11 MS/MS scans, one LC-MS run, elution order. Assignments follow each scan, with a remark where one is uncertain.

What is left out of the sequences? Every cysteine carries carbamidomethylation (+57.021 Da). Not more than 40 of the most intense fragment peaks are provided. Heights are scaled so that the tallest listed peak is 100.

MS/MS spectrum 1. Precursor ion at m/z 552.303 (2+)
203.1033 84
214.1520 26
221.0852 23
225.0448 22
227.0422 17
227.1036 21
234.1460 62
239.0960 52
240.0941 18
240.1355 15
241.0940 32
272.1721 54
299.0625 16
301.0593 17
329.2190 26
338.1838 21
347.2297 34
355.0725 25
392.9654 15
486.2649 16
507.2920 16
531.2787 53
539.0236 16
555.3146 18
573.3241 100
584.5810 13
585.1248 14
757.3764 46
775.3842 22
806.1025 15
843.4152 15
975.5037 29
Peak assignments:
234.1460 y2
347.2297 y3
573.3241 y5
775.3842 y7
975.5037 y8
329.2190 b2
531.2787 b4
757.3764 b6
555.3146 y5-H2O
227.1036 internal-PE
ID: KK(+72.02)SDPELSK
Match probability: 0.65
Close rivals: K(+72.02)KSDPELSK - 0.05
The fragments leave the site open.
Observed mass: 1102.591 Da

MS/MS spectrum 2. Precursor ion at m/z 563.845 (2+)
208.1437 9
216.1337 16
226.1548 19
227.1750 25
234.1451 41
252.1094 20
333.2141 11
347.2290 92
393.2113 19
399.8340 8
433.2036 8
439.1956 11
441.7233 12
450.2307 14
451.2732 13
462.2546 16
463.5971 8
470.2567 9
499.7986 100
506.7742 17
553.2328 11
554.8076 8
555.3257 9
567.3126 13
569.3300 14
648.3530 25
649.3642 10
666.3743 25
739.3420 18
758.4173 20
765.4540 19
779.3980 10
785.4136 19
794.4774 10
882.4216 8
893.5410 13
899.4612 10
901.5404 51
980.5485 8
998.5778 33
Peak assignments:
234.1451 y2
333.2141 y3
901.5404 y8
451.2732 y8++
998.5778 y9
499.7986 y9++
226.1548 b2
794.4774 b7
893.5410 b8
216.1337 y2-H2O
208.1437 b2-H2O
555.3257 precursor-NH3++
567.3126 internal-PPTK(+72.02)A
569.3300 internal-PTK(+72.02)AV
ID: KPPTK(+72.02)AVVSK
Match probability: 0.35
Observed mass: 1125.675 Da

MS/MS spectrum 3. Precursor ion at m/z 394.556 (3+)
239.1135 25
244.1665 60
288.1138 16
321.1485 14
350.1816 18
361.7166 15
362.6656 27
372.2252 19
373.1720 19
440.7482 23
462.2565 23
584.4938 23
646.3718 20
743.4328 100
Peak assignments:
462.2565 y3
646.3718 y5
743.4328 y6
372.2252 y6++
440.7482 y7++
239.1135 internal-TH
ID: VTTHPLAK(+72.02)DK
Match probability: 0.30
Close rivals: VTTHPLAKDK(+72.02) - 0.05
The fragments leave the site open.
Observed mass: 1180.646 Da

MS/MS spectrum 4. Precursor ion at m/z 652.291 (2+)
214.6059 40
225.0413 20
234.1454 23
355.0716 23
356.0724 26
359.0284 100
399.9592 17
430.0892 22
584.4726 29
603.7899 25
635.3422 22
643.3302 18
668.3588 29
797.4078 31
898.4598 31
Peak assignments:
234.1454 y2
668.3588 y5
797.4078 y6
898.4598 y7
ID: EEM(+15.99)TESK(+72.02)FSK
Match probability: 0.35
Observed mass: 1302.567 Da

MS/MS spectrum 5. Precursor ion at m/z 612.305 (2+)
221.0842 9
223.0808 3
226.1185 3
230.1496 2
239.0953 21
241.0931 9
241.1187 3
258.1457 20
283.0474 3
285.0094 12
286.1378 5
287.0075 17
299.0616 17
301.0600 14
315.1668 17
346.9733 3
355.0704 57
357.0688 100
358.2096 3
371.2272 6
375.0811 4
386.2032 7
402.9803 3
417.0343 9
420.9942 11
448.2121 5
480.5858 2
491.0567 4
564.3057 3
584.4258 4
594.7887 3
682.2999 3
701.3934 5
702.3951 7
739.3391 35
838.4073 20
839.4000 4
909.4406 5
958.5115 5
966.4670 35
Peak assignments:
448.2121 y4
739.3391 y7
838.4073 y8
909.4406 y9
966.4670 y10
258.1457 b2
315.1668 b3
386.2032 b4
241.1187 b2-NH3
230.1496 a2
358.2096 a4
ID: GK(+72.02)GAVGAYGSER
Match probability: 0.40
Observed mass: 1222.595 Da

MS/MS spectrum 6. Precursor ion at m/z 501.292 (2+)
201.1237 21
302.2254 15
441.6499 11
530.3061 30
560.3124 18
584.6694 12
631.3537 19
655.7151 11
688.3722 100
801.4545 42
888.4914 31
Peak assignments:
560.3124 y4
631.3537 y5
688.3722 y6
801.4545 y7
888.4914 y8
201.1237 b2
ID: LSLGAQK(+72.02)GR
Match probability: 0.90
Chemical formula: C42H76N14O14 | From protein: SH2 domain-containing protein 4A (SH2D4A, Q9H788) | Taxon: Homo sapiens | Observed mass: 1000.569 Da

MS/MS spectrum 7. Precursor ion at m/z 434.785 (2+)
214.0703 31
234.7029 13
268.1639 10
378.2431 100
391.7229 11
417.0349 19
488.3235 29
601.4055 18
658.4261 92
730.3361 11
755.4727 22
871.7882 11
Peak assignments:
488.3235 y3
601.4055 y4
658.4261 y5
755.4727 y6
378.2431 y6++
268.1639 b3
ID: LPGLLK(+72.02)R
Match probability: 0.75
Observed mass: 867.555 Da

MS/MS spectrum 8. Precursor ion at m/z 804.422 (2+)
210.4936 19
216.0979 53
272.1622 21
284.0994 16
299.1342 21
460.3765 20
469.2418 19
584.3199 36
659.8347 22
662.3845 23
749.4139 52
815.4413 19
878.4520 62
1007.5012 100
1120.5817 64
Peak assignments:
662.3845 y5
749.4139 y6
878.4520 y7
1007.5012 y8
1120.5817 y9
272.1622 b3
659.8347 y11-NH3++
469.2418 b5-H2O
216.0979 internal-TN
ID: GITNTLEESSSLK(+72.02)R picked at isotope +1
Match probability: 0.40
Observed mass: 1606.829 Da (M+1 peak)

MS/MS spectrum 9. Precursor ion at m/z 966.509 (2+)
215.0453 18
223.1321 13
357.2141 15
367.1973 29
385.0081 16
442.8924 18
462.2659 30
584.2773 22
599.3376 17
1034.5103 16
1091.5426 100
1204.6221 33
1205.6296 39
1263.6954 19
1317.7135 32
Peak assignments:
462.2659 y3
1034.5103 y9
1091.5426 y10
1204.6221 y11
1317.7135 y12
1205.6296 y11 M+1
ID: ETPSSILLGSNQGSVSK(+72.02)R
Match probability: 0.40
Observed mass: 1931.003 Da

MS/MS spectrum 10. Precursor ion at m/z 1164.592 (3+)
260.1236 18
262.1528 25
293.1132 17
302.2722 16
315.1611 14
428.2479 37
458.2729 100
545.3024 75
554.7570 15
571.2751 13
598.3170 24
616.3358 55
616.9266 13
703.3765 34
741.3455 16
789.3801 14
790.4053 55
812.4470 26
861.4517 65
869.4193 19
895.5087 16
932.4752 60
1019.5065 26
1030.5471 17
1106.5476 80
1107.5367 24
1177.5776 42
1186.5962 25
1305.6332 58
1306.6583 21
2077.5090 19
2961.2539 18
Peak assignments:
262.1528 y2
458.2729 y4
545.3024 y5
703.3765 y7
790.4053 y8
861.4517 y9
932.4752 y10
1019.5065 y11
1106.5476 y12
1177.5776 y13
1305.6332 y14
428.2479 b3
616.3358 b5
812.4470 b7
1186.5962 b11
598.3170 b5-H2O
789.3801 b16-H2O++
1306.6583 b27-H2O++
260.1236 internal-TAS
571.2751 internal-PVTASD
ID: INK(+72.02)TSPVTASDPAGPSYAAATLQASSAASSASPVSR picked at isotope +1
Match probability: 0.40
Observed mass: 3490.754 Da (M+1 peak)

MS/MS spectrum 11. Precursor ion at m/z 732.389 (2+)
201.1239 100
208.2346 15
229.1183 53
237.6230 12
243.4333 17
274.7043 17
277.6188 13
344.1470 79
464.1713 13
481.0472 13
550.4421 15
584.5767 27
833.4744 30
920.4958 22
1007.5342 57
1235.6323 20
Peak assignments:
833.4744 y6
920.4958 y7
1007.5342 y8
1235.6323 y10
229.1183 b2
344.1470 b3
201.1239 a2
ID: DIDISSPEFK(+72.02)IK
Match probability: 0.35
Observed mass: 1462.763 Da

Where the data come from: Taxonomy: Homo sapiens. HepG2 cell lysates were digested in solution with trypsin. Peptides were enriched with pan anti-Kla or pan anti-Kac antibody beads in NETN buffer, eluted with 0.1% TFA, and analysed label-free on a Q Exactive HF. The proteins had been digested by trypsin. Fragment spectra were generated by HCD and measured on Q Exactive HF.